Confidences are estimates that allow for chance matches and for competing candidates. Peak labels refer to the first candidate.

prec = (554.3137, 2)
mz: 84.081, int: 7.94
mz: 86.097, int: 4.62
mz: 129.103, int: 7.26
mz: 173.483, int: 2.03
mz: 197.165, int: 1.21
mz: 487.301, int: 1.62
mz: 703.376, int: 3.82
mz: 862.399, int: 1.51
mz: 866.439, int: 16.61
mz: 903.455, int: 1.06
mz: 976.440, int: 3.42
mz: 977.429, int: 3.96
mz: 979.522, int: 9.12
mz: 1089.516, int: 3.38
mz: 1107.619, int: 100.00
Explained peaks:
y4	487.301
y6 +SE	703.376
y7 +Y	866.439
y8 +L	979.522
p	1107.619
imm(K-17)	84.081
imm(L/I)	86.097
Best match: KLYSEQRAI
P(correct): 0.99
Modified residues: none; Molecular formula: C49H82N14O15; Mass error: +4.0 ppm; Cleavages seen: 4 of 8; From protein: Syntaxin-18 (STX18, Q9P2W9); Position in protein: 147-155; Species: Homo sapiens; Neutral mass: 1106.613 Da; Order taken from the database: S4-E5, Q6-I9

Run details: Sample origin: Homo sapiens. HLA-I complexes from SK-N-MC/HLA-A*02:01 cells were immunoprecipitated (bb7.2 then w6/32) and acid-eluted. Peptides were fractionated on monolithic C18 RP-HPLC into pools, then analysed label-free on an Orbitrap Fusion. Conditions of this sample: run type: fraction series; strain: SK-N-MC expressing HLA-A*02:01; material: cells; health: Ewing sarcoma; treatment: untreated; extract: HLA class I peptides (bb7.2 immunoprecipitation); fraction: 4. Measurement was carried out with no protease digestion. The data come from Orbitrap Fusion.